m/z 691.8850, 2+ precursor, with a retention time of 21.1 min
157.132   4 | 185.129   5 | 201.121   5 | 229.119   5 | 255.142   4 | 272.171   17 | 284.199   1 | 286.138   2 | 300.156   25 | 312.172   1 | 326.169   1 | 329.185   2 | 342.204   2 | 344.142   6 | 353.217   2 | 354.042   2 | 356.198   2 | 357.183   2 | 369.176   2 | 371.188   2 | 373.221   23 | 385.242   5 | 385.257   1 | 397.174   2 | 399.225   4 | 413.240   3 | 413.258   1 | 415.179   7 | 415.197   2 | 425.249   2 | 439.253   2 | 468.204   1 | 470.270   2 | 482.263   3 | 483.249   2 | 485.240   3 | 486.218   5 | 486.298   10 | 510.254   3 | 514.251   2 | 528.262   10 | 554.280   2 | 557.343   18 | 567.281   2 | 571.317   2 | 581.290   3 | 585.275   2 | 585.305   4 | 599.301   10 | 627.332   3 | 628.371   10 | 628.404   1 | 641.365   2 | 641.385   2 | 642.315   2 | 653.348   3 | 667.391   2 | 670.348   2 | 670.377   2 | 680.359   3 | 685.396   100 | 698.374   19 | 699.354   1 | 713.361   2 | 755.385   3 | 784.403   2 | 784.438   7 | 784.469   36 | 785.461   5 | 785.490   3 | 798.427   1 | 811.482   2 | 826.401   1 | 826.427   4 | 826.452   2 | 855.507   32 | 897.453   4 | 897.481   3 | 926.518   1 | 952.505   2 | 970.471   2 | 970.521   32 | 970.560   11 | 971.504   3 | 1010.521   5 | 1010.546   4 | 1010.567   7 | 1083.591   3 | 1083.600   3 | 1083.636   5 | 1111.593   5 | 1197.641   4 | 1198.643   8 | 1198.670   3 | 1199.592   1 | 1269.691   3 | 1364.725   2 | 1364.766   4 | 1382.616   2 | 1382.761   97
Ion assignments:
157.132  a2
185.129  b2
201.121  int DL-28
229.119  int DL
255.142  y2-17
272.171  y2
286.138  int DAV
300.156  b3
344.142  int DLD
356.198  y3-17
373.221  y3
385.242  a4
399.225  int LDAV
413.240  b4
415.179  int ADLD
486.298  y4
510.254  b5-18
528.262  b5
557.343  y5
581.290  b6-18
599.301  b6
628.371  y6
667.391  y7-18
670.377  a7
680.359  b7-18
685.396  y7
698.374  b7
755.385  b8
784.469  y8
798.427  a9
826.427  b9
855.507  y9
897.481  b10
952.505  y10-18
970.521  y10
1010.546  b11
1083.600  y11
1111.593  b12
1198.643  y12
1269.691  y13
1382.761  precursor
First choice: LADLDAVGAAITPR
Assignment confidence: confident, 99%
PTMs: none; Chemical formula: C60H103N17O20; Calculated monoisotopic mass: 1381.7565 Da; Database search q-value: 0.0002

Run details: The sample: organism: Mycobacterium bovis BCG; medium: Sauton medium; extract: SDS-PAGE gel band, in-gel trypsin digest. Peptides were generated by digestion with trypsin. The instrument was TripleTOF 5600.